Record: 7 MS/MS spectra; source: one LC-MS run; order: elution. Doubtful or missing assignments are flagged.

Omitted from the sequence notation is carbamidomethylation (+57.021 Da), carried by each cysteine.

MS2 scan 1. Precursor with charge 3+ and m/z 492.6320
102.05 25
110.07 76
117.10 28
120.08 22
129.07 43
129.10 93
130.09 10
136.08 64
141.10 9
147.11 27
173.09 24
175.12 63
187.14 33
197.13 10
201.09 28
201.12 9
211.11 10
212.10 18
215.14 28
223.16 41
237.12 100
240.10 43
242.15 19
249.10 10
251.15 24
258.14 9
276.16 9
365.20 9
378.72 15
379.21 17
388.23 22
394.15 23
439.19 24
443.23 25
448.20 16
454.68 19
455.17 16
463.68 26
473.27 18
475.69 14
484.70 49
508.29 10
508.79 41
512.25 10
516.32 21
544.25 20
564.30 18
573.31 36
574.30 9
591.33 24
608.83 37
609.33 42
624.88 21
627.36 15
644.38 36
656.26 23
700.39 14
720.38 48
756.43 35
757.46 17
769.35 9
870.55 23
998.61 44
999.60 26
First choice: VQHIQLLQKNVR
Estimated probability: 99%
Next best: -
Modified residues: none
Elemental formula: C65H114N22O17
Bond coverage: 8 of 11
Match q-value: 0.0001
Measured neutral mass: 1474.874 Da
Peak assignments: 110.07 is imm. H, 175.12 is y1, 998.61 is y8, 644.38 is y5, 870.55 is y7, 388.23 is y3, 624.88 is y10(2+), 516.32 is y4, 379.21 is int(QHI), 627.36 is y5-NH3, 211.11 is b2-NH3, 365.20 is b3

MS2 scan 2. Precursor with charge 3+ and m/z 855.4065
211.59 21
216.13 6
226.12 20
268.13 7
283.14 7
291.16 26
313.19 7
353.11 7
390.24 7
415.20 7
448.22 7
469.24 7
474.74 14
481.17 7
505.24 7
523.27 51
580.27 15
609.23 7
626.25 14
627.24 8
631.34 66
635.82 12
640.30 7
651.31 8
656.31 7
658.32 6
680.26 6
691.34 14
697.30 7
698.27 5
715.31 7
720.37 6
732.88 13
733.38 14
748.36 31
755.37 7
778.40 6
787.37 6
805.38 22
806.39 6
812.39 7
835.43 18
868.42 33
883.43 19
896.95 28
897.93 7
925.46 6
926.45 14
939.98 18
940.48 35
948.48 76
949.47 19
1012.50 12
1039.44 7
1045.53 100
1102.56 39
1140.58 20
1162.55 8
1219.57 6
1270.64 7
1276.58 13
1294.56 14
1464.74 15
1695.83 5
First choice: unknown
Measured neutral mass: 2563.198 Da

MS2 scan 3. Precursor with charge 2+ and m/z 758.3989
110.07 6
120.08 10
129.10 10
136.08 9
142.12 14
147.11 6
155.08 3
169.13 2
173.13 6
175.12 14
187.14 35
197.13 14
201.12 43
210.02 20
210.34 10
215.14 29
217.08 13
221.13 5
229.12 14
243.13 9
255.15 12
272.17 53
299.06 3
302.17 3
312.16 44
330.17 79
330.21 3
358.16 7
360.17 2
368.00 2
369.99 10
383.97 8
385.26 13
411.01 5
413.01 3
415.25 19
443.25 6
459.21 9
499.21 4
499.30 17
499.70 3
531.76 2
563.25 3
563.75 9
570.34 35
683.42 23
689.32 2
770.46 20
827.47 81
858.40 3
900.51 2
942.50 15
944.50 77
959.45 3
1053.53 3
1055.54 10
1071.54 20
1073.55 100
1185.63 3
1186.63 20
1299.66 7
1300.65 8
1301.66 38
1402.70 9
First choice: no reliable match
Measured neutral mass: 1514.783 Da

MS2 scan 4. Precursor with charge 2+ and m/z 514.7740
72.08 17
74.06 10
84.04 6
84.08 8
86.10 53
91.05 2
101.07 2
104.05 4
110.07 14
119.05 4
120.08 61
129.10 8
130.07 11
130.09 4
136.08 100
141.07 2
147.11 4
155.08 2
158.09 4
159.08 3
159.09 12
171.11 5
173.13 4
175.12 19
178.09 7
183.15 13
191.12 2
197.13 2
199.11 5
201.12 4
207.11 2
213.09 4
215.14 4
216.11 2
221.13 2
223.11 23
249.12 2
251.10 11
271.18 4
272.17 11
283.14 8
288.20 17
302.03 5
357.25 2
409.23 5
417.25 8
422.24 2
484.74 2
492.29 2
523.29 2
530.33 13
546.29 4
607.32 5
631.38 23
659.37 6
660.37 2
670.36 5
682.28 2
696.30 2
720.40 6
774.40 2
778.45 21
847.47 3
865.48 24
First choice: YSFTIELR
Estimated probability: 99%
Next best: -
Modified residues: none
Elemental formula: C48H73N11O14
Bond coverage: 7 of 7
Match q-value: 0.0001
Measured neutral mass: 1027.533 Da
Peak assignments: 136.08 is imm. Y, 120.08 is imm. F, 86.10 is imm. L/I, 865.48 is y7, 631.38 is y5, 223.11 is a2, 778.45 is y6, 175.12 is y1, 288.20 is y2, 530.33 is y4, 251.10 is b2, 74.06 is imm. T, 417.25 is y3, 84.04 is imm. E-H2O, 158.09 is y1-NH3, 215.14 is int(TI), 271.18 is y2-NH3, 847.47 is y7-H2O, 249.12 is int(FT), 197.13 is int(TI-H2O), 221.13 is int(FT-CO)

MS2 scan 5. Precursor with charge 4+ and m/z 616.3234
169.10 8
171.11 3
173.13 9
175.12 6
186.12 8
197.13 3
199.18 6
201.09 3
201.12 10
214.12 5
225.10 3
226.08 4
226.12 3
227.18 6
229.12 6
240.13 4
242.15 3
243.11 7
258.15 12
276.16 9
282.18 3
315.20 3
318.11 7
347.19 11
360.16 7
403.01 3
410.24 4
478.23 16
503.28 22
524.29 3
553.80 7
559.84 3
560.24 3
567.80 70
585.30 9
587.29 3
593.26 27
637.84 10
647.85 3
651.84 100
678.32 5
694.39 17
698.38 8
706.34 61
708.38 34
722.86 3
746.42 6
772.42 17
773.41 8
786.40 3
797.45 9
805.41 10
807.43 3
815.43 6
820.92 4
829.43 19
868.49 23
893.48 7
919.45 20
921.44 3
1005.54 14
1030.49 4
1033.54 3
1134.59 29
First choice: RLEGELVAHEPAIQNVLDMAEK
Estimated probability: 99%
Next best: -
Modified residues: none
Elemental formula: C106H176N30O35S
Bond coverage: 15 of 21
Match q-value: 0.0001
Measured neutral mass: 2461.264 Da
Peak assignments: 651.84 is b12(2+), 567.80 is b10(2+), 706.34 is y6, 708.38 is b13(2+), 1134.59 is b10, 593.26 is y5, 868.49 is b8, 503.28 is b9(2+), 919.45 is y8, 829.43 is b15(2+), 772.42 is b14(2+), 478.23 is y4, 1005.54 is b9, 258.15 is y2-H2O, 347.19 is y3, 805.41 is y7, 201.12 is int(LD-CO), 276.16 is y2, 585.30 is b5, 797.45 is b7, 186.12 is int(NV-CO), 169.10 is int(PA), 698.38 is b6, 243.11 is int(QN), 360.16 is int(LDM), 318.11 is int(DMA), 229.12 is int(LD), 214.12 is int(NV), 410.24 is int(PAIQ), 1030.49 is y9-NH3, 820.92 is b15-NH3(2+), 171.11 is int(VA), 201.09 is int(AE), 524.29 is int(PAIQN), 282.18 is int(PAI), 242.15 is int(IQ)

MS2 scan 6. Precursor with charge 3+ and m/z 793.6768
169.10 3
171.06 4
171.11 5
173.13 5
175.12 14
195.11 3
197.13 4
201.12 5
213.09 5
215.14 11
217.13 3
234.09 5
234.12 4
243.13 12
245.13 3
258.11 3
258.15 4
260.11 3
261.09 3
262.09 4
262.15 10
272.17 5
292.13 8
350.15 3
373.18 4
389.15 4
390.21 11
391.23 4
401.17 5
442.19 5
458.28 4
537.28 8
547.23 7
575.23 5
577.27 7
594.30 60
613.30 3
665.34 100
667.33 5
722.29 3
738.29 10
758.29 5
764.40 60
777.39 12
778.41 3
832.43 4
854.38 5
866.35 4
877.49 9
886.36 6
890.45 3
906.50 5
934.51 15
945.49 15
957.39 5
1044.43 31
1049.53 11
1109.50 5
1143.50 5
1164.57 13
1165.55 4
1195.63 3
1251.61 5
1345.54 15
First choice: none found
Measured neutral mass: 2378.009 Da

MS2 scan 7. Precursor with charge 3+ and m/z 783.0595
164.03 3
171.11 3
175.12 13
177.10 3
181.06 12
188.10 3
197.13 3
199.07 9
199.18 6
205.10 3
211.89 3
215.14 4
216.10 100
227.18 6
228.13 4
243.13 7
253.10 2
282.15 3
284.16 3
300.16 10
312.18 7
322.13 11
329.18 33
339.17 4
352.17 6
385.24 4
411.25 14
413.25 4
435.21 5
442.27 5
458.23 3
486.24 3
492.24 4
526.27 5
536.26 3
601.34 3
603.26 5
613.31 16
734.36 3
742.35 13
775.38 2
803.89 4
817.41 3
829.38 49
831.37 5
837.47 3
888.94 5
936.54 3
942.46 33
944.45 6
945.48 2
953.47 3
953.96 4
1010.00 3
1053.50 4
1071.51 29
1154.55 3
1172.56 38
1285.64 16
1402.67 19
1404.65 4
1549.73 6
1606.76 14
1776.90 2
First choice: unknown
Measured neutral mass: 2346.157 Da

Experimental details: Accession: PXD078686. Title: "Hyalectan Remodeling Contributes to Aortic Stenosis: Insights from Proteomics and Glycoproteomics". The sample was sourced from Homo sapiens. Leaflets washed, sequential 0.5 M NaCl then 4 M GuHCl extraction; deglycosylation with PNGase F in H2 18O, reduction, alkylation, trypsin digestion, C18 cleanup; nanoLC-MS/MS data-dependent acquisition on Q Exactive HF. Sample conditions: material: aortic valve leaflet; extract: 4 M guanidine hydrochloride extract (core matrisome), deglycosylated. Digestion was done with trypsin. The fragmentation method was HCD, and the measurements were made on Q Exactive HF.